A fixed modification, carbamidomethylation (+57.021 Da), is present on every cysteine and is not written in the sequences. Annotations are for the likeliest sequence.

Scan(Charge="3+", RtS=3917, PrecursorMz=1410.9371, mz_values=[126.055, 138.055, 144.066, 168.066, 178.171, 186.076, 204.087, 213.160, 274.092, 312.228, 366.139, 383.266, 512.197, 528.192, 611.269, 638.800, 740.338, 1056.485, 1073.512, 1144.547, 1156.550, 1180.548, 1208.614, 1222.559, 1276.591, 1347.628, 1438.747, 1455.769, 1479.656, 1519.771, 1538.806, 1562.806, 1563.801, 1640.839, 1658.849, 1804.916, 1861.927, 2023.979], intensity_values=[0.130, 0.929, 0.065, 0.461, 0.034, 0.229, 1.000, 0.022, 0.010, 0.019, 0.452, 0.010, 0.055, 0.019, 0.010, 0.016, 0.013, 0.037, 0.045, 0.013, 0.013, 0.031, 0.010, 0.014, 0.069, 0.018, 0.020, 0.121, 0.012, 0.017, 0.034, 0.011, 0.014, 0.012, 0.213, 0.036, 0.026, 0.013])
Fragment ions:
- 1073.512: y10
- 1144.547: y11
- 213.160: b2
- 312.228: b3
- 383.266: b4
- 1208.614: b12
- 1056.485: y10-NH3
- 138.055: ox HexNAc fragment
- 144.066: ox HexNAc fragment
- 168.066: ox HexNAc-2H2O
- 186.076: ox HexNAc-H2O
- 204.087: ox HexNAc
- 274.092: ox NeuAc-H2O
- 366.139: ox HexHexNAc
- 512.197: ox HexHexNAcFuc
- 528.192: ox Hex2HexNAc
- 1455.769: Y0
- 1658.849: Y1
- 1804.916: Y1+Fuc
- 1861.927: Y2
- 2023.979: Y3
- 611.269: internal PPSEEA
Shortlist: {"VLVAPPSEEANTTK, glycosylated (about 2774 Da of glycan, composition uncertain), taking the precursor as the M+1 isotope peak": "good, 90%"}
Precursor neutral mass: 4229.789 Da

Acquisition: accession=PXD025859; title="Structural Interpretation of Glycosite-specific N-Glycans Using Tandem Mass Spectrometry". Cleaved with trypsin. Mass spectrometer: Orbitrap Fusion Lumos. Fragmentation method: HCD.